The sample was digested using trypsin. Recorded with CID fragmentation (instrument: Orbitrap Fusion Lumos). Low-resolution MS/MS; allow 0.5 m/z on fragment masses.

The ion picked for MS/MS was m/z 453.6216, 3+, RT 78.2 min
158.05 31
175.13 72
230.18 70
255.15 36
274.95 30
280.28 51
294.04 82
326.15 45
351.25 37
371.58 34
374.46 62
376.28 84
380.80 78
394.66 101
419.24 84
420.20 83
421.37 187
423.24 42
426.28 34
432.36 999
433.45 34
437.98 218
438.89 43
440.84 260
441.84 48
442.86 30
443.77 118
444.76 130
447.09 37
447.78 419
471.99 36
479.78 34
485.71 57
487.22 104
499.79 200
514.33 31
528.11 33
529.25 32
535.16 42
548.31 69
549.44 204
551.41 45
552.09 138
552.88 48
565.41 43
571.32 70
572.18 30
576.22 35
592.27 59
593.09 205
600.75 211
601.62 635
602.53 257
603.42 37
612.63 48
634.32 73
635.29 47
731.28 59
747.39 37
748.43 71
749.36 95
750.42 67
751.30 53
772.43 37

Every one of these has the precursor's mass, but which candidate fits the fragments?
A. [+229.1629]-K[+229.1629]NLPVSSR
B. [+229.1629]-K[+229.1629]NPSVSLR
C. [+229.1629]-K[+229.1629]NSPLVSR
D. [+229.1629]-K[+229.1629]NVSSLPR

C, peptide [+229.1629]-K[+229.1629]NSPLVSR.

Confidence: confident
Annotated peaks: 447.78 is precursor-18^3, 593.09 is b7^2, 549.44 is b6^2, 499.79 is b5^2, 443.77 is b4^2, 394.66 is b3^2, 175.13 is y1, 571.32 is y5, 772.43 is y7, 572.18 is y5 iso1